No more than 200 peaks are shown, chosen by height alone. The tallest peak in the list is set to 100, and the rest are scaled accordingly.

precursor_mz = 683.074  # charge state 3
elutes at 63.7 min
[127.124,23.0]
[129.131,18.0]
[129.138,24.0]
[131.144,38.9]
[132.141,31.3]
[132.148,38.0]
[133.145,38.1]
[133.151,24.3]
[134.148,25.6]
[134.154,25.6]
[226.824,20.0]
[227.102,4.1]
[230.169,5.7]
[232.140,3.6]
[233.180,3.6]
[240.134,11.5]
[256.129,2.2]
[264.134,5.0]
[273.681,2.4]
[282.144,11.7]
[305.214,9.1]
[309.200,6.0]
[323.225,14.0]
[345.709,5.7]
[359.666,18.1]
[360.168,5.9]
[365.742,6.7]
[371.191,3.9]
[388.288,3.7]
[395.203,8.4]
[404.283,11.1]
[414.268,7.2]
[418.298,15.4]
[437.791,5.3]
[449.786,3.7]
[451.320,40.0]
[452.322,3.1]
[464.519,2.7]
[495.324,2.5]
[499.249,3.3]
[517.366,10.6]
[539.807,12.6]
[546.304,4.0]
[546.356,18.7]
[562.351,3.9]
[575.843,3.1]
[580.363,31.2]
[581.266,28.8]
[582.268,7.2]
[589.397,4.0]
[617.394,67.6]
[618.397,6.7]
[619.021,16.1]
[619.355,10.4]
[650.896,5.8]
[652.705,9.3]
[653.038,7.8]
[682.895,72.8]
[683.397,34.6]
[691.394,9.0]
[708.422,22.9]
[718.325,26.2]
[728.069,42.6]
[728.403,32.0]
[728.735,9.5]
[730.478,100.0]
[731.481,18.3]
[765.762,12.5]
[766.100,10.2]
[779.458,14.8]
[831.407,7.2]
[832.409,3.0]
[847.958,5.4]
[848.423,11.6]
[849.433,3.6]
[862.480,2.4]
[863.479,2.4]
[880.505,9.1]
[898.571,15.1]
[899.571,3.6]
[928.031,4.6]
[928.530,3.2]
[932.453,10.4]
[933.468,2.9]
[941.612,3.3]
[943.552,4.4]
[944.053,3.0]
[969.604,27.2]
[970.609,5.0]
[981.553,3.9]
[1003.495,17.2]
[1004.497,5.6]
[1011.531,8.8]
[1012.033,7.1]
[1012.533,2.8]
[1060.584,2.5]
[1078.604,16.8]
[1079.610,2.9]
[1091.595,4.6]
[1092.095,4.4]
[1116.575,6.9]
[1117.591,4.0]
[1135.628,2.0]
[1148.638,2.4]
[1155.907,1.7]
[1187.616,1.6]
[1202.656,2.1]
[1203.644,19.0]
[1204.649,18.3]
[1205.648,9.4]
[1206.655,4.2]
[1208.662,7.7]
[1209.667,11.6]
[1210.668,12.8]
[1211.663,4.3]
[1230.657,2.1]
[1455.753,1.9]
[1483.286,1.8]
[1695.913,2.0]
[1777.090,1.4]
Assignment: [TMTpro]-LQALPAAPTTAQEK[TMTpro]
Assignment confidence: 99%
Could also be: none close
PTMs: a TMTpro tag on the N-terminus and a TMTpro tag on K14 | Molecular formula: C79[13C]14H157N19[15N]4O27 | Theoretical neutral mass: 2046.1970 Da | Matched intensity: 55% | Cleavages seen: 12 of 13 | Protein match: Macrolide export ATP-binding/permease protein MacB (macB, Q6MPX9) | Protein's organism: Bdellovibrio bacteriovorus | Residues whose order the peaks leave open: P5-A6
Explained peaks: 127.124 [tag reporter]; 129.131 [tag reporter]; 129.138 [tag reporter]; 131.144 [tag reporter]; 132.141 [tag reporter]; 132.148 [tag reporter]; 133.145 [tag reporter]; 133.151 [tag reporter]; 134.148 [tag reporter]; 134.154 [tag reporter]; 240.134 [int(PAA)]; 305.214 [whole tag]; 345.709 [y3-H2O++]; 371.191 [int(APTT)]; 418.298 [b1]; 451.320 [y1]; 452.322 [y1 13C]; 499.249 [int(PTTAQ)]; 539.807 [y7++]; 546.356 [b2]; 562.351 [y2-H2O]; 580.363 [y2]; 589.397 [a3]; 617.394 [b3]; 618.397 [b3 13C]; 691.394 [y3-NH3]; 708.422 [y3]; 730.478 [b4]; 731.481 [b4 13C]; 779.458 [y4]; 863.479 [y5-NH3]; 880.505 [y5]; 898.571 [b6]; 899.571 [b6 13C]; 941.612 [a7]; 969.604 [b7]; 970.609 [b7 13C]; 981.553 [y6]; 1078.604 [y7]; 1079.610 [y7 13C]; 1203.644 [y9-NH3]; 1204.649 [y9-NH3 13C]; 1205.648 [y9-NH3 13C2]; 1206.655 [y9-NH3 13C3]

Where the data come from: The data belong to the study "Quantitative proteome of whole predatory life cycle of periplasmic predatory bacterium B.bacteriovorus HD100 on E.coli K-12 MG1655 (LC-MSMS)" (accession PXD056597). Organism of origin: Bdellovibrio bacteriovorus HD100. Sample conditions: strain: HD100 and K-12 MG1655; material: cell pellet; genotype: wild type; medium: Ca/HEPES buffer. Digestion enzyme: trypsin. The mass spectrometer used for acquisition was Orbitrap Fusion Lumos.